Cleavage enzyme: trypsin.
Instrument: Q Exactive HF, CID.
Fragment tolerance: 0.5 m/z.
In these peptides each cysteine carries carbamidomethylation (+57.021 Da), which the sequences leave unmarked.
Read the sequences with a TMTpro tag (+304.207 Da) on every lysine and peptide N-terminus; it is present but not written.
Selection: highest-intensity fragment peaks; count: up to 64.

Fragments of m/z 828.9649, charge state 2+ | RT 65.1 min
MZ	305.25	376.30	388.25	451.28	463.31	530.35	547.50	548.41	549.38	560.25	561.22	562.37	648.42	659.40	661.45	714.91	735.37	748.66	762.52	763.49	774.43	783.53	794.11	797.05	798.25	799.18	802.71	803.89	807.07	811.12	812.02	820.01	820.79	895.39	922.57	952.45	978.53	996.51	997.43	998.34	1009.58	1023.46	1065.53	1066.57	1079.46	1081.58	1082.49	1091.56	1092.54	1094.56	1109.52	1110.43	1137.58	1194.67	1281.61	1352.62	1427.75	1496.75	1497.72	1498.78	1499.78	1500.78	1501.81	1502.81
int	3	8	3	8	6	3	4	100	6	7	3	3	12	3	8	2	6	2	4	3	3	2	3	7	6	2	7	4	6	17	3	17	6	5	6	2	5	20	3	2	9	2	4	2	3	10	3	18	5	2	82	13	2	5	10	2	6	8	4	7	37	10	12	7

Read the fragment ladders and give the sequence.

With m/z 828.9649 and charge 2+, the precursor has a neutral mass of 1655.915 Da.

y ladder (C-terminus first), start = water + proton (19.018):
y1 451.28: +432.26 = K(+304.21)
y2 548.41: +97.13 = P
y3 661.45: +113.04 = L/I
y4 762.52: +101.07 = T
y5 922.57: +160.05 = C(+57.02)
y6 1009.58: +87.01 = S
y7 1137.58: +128.00 = Q
y8 1194.67: +57.09 = G
y9 1281.61: +86.94 = S
MH+ exceeds the last y ion by 375.31, corresponding to A with the terminal +304.21

The b series is read from the N-terminus and starts from a proton (1.007):
b1 376.30: +375.29 = A with the terminal +304.21
b2 463.31: +87.01 = S
b4 648.42: +185.11 = possibly A + N, or G + Q
b5 735.37: +86.95 = S
b6 895.39: +160.02 = C(+57.02)
b7 996.51: +101.12 = T
b8 1109.52: +113.01 = L/I
Remainder from the last b ion to MH+ minus water: 529.39 = possibly K(+304.21) + P

The peptide in the match is ASGQSCTLPK, at 1655.916 Da by calculation. These steps cannot tell L from I.

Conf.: 99%
Matched peaks:
  451.28 y1
  548.41 y2
  661.45 y3
  762.52 y4
  922.57 y5
  1009.58 y6
  1137.58 y7
  1194.67 y8
  1281.61 y9
  376.30 b1
  463.31 b2
  648.42 b4
  735.37 b5
  895.39 b6
  996.51 b7
  1109.52 b8
  530.35 y2-H2O
  978.53 b7-H2O
  1091.56 b8-H2O
  1081.58 a8
  820.01 prec-H2O++
  549.38 y2 isotope
  763.49 y4 isotope
  997.43 b7 isotope
  1110.43 b8 isotope